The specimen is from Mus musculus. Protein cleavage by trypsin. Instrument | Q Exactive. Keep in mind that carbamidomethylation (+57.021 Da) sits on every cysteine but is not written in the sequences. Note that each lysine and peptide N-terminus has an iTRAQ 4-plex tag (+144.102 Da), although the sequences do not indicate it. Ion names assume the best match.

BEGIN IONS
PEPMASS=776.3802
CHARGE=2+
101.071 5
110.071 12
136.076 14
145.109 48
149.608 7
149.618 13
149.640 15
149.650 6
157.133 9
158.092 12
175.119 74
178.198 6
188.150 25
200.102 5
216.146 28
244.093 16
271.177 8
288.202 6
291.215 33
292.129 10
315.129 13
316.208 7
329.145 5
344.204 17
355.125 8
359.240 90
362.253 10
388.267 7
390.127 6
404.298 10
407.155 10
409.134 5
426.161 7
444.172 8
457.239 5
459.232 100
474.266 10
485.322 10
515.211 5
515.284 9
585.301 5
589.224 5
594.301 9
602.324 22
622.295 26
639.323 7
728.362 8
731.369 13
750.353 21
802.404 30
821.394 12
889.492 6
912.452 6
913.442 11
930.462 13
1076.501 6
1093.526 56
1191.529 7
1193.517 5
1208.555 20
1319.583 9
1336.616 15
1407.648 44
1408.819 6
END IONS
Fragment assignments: 101.07 [imm. Q], 136.08 [imm. Y], 145.11 [tag ion], 158.09 [y(1)-NH3], 175.12 [y(1)], 188.15 [a(1)], 200.10 [QA internal], 216.15 [b(1)], 244.09 [QD internal], 271.18 [y(2)-NH3], 288.20 [y(2)], 292.13 [YQ internal], 315.13 [QDA internal], 316.21 [a(2)], 329.15 [QAE internal], 344.20 [b(2)], 359.24 [y(3)], 407.16 [QDY internal], 444.17 [AEQD internal], 457.24 [y(4)-NH3], 459.23 [b(3)], 474.27 [y(4)], 585.30 [y(5)-NH3], 594.30 [a(4)], 602.32 [y(5)], 622.30 [b(4)], 731.37 [y(6)], 750.35 [b(5)], 802.40 [y(7)], 821.39 [b(6)], 912.45 [y(8)-H2O], 913.44 [y(8)-NH3], 930.46 [y(8)], 1076.50 [y(9)-NH3], 1093.53 [y(9)], 1191.53 [y(10)-NH3], 1193.52 [b(9)], 1208.56 [y(10)], 1319.58 [y(11)-NH3], 1336.62 [y(11)]
Candidates:
- AQDYQAEQDALR (confident)
PTMs: only the fixed ones | Calculated monoisotopic mass: 1550.7447 Da | Precursor mass error: +0.7 ppm | Matched intensity: 76% | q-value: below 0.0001 | Source protein: Cilia- and flagella-associated protein 45 (Cfap45, Q9D9U9) | Taxon: Mus musculus | Residues whose order the peaks leave open: none